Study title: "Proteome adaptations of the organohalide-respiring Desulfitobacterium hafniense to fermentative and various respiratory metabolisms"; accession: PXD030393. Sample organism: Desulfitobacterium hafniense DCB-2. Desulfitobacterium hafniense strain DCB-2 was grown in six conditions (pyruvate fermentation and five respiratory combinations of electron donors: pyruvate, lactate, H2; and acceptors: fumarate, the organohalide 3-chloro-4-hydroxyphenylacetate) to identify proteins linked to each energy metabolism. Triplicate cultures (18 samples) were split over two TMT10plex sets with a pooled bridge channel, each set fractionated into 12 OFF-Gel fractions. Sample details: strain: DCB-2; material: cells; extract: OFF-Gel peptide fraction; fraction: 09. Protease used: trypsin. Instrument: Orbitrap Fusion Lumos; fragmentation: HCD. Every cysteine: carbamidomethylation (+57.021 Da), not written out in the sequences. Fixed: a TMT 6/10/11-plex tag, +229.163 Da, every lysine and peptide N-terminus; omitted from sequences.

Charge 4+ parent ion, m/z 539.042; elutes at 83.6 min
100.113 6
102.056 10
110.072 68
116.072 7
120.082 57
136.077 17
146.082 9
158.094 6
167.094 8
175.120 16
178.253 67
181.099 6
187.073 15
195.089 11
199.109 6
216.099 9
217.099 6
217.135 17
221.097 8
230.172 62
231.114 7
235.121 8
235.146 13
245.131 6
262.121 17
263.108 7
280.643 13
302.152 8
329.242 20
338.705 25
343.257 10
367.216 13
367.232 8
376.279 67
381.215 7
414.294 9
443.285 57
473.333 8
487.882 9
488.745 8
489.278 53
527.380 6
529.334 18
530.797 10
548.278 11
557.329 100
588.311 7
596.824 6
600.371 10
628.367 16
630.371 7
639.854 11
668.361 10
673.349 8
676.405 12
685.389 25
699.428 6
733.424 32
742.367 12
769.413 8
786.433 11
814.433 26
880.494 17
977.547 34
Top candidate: VNNAGEFNTPFGHYK (confidence 99%)
PTMs: only the fixed ones | Chemical formula: C93[13C]8H147N23[15N]2O27 | Backbone bonds with an ion: 12 of 14 | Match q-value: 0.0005 | Protein match: Site-specific DNA-methyltransferase (adenine-specific) (Dhaf_0179, B8FZG4) | Protein positions: 130-144 | Precursor neutral mass: 2152.139 Da | Residues whose order the peaks leave open: N8-T9, H13-Y14
Peak annotations: b3 557.329; imm H 110.072; y1 376.279; cleaved tag 230.172; imm F 120.082; b2 443.285; y6 2+ 489.278; y6 977.547; y4 733.424; b6 814.433; b5 685.389; y3 2+ 338.705; b1 329.242; a3 529.334; int(PF-CO) 217.135; int(FN) 262.121; imm Y 136.077; y5 880.494; b4 628.367; int(GE) 187.073; y4 2+ 367.216; y3 676.405; int(GH) 195.089; a6 786.433; imm E 102.056; b5-NH3 668.361; a4 600.371; y7-H2O 2+ 530.797; int(NT) 216.099; int(GH-CO) 167.094; int(PFG) 302.152; y8-NH3 2+ 588.311; int(TP) 199.109; int(PF) 245.131; y8 2+ 596.824; int(TP-H2O) 181.099